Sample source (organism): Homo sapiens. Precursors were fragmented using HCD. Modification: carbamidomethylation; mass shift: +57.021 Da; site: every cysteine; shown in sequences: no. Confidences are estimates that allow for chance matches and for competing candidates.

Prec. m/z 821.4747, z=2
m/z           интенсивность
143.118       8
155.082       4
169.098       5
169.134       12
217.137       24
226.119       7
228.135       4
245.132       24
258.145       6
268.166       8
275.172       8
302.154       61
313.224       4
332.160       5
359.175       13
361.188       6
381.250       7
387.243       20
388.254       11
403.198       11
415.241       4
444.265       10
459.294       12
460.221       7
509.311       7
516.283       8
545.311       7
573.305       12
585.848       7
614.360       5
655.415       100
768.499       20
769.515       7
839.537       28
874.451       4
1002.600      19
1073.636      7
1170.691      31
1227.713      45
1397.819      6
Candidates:
* IMGIGPAYAIPVALQK, probability 0.99
PTMs: none
Elemental formula: C77H128N18O19S
Calculated monoisotopic mass: 1640.9324 Da
Matched intensity: 88%
Protein match: 3-ketoacyl-CoA thiolase, peroxisomal (ACAA1, P09110)
Protein's organism: Homo sapiens
Order not shown by the fragments: I1-M2, P11-V12, Q15-K16
Assignments: internal-GP at 155.082, internal-PA at 169.098, a2 at 217.137, internal-GPA at 226.119, internal-GIG at 228.135, b2 at 245.132, y2-NH3 at 258.145, internal-IGP at 268.166, y2 at 275.172, b3 at 302.154, internal-PAY at 332.160, internal-MGIG at 359.175, internal-AIPV at 381.250, a4 at 387.243, y3 at 388.254, internal-PAYA at 403.198, b4 at 415.241, y4 at 459.294, internal-PVALQ at 509.311, internal-PAYAI at 516.283, y11^2+ at 585.848, y12^2+ at 614.360, y6 at 655.415, y7 at 768.499, y8 at 839.537, b9 at 874.451, y9 at 1002.600, y10 at 1073.636, y11 at 1170.691, y12 at 1227.713, y14 at 1397.819